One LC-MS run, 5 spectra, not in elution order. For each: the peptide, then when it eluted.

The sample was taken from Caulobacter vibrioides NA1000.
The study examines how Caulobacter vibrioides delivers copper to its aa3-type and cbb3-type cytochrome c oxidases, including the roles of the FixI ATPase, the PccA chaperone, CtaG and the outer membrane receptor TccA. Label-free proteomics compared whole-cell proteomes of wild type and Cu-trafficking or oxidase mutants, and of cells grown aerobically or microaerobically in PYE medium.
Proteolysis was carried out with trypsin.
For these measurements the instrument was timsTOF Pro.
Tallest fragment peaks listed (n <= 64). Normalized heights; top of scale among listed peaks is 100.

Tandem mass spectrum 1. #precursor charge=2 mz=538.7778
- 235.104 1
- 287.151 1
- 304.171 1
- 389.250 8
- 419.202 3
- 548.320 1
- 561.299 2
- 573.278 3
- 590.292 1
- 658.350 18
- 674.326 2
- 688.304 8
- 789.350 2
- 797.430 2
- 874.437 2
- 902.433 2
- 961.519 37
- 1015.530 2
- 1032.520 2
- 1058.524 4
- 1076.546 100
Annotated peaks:
389.25  y3 +TLR
561.30  y5 +GD
658.35  y6 +P
961.52  y8 +FR
419.20  b3 +DFR
573.28  b5 +PG
688.30  b6 +D
789.35  b7 +T
902.43  b8 +L
797.43  y7-NH3
235.10  a2
874.44  a8
1076.55  precursor
Proposed peptide: DFRPGDTLR - high, 99%
Eluted at 32.9 min

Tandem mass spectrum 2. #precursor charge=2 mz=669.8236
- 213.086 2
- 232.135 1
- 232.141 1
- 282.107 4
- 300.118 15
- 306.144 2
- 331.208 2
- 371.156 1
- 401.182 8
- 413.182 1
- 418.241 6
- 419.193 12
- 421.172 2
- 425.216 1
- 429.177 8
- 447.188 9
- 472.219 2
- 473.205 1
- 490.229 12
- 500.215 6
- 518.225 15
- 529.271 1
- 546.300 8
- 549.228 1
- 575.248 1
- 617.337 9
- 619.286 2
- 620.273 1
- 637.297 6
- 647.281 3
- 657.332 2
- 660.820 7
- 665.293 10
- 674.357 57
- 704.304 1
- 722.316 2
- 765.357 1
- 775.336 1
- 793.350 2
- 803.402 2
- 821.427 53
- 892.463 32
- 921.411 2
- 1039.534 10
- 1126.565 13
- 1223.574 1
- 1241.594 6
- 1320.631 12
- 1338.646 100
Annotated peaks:
232.14  y2 +GR
331.21  y3 +V
418.24  y4 +S
546.30  y5 +Q
617.34  y6 +A
674.36  y7 +G
821.43  y8 +F
892.46  y9 +A
1039.53  y10 +F
1126.57  y11 +S
1241.59  y12 +D
213.09  b2 +PD
300.12  b3 +S
447.19  b4 +F
518.23  b5 +A
665.29  b6 +F
722.32  b7 +G
793.35  b8 +A
921.41  b9 +Q
529.27  y5-NH3
657.33  y7-NH3
1223.57  y12-H2O
282.11  b3-H2O
429.18  b4-H2O
500.22  b5-H2O
647.28  b6-H2O
704.30  b7-H2O
775.34  b8-H2O
419.19  a4
490.23  a5
637.30  a6
765.36  a8
660.82  precursor-H2O++
1338.65  precursor
306.14  internal-SFA
421.17  internal-DSFA
Proposed peptide: PDSFAFGAQSVGR - high, 99%
Eluted at 35.2 min

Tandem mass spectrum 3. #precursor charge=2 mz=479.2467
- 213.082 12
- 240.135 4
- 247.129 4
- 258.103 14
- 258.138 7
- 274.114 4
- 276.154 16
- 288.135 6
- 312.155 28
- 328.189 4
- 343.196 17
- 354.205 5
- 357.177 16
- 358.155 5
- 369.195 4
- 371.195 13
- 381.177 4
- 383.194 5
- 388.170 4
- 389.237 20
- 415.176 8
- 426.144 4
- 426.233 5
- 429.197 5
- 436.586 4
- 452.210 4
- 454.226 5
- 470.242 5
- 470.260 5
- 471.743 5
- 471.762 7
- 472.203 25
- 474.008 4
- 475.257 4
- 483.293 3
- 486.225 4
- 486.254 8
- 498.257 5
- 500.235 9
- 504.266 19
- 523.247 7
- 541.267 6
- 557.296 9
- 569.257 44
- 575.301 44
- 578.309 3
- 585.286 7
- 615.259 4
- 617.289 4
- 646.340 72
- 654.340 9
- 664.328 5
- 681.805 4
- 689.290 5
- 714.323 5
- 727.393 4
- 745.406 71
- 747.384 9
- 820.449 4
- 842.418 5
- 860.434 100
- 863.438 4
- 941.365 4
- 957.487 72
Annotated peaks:
276.15  y2 +EK
389.24  y3 +I
504.27  y4 +D
575.30  y5 +A
646.34  y6 +A
745.41  y7 +V
860.43  y8 +D
312.16  b3 +PDV
383.19  b4 +A
454.23  b5 +A
569.26  b6 +D
486.25  y4-H2O
557.30  y5-H2O
727.39  y7-H2O
842.42  y8-H2O
664.33  b7-H2O
426.23  a5
470.24  precursor-H2O++
957.49  precursor
357.18  internal-DVAA
429.20  internal-ADIE
Proposed peptide: PDVAADIEK - high, 99%
Eluted at 23.8 min

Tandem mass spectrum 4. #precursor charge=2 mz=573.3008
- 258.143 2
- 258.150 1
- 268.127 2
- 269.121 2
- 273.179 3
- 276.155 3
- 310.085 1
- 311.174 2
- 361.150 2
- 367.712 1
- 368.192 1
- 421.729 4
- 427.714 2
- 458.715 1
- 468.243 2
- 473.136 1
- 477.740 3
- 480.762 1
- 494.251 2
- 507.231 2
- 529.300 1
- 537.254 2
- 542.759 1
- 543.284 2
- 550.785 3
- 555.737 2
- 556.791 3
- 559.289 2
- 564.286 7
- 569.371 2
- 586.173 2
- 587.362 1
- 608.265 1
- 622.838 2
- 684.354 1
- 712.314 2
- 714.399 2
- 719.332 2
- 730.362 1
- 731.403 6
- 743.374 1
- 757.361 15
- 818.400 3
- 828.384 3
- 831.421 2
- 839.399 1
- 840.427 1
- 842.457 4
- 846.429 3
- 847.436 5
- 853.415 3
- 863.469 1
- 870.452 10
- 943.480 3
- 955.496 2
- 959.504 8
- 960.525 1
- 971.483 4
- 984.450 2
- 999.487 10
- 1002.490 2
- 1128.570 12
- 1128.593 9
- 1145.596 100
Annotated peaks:
276.16  y2 +EK
731.40  y6
846.43  y7 +D
757.36  b6
870.45  b7 +L
999.49  b8 +E
258.14  y2-H2O
853.42  b7-NH3
1145.60  precursor
Proposed peptide: WLDRGELEK - high, 99%
Eluted at 29.7 min

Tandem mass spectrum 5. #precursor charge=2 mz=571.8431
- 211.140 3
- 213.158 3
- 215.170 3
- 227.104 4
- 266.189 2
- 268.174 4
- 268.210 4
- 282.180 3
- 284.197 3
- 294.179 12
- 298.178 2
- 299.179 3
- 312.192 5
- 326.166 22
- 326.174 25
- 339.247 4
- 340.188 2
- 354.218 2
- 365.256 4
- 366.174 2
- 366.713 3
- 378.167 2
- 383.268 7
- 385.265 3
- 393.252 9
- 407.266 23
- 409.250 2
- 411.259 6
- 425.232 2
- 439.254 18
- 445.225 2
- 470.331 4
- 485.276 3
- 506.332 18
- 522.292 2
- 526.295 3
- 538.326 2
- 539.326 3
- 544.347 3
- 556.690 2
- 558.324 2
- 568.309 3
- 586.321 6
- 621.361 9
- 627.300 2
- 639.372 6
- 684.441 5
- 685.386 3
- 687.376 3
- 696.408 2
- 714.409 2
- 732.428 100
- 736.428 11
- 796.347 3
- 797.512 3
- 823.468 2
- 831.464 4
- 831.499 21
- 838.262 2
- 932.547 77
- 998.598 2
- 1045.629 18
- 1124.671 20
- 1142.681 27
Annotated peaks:
294.18  y2 +FK
407.27  y3 +L
506.33  y4 +V
732.43  y6 +PE
366.71  y6++
831.50  y7 +V
932.55  y8 +T
1045.63  y9 +I
211.14  b2 +PI
312.19  b3 +T
411.26  b4 +V
736.43  b7 +PEV
714.41  y6-H2O
393.25  b4-H2O
284.20  a3
383.27  a4
1142.68  precursor
213.16  internal-VL
227.10  internal-PE
298.18  internal-TVP
439.25  internal-PEVL
586.32  internal-PEVLF
Proposed peptide: PITVPEVLFK - high, 99%
Eluted at 41.8 min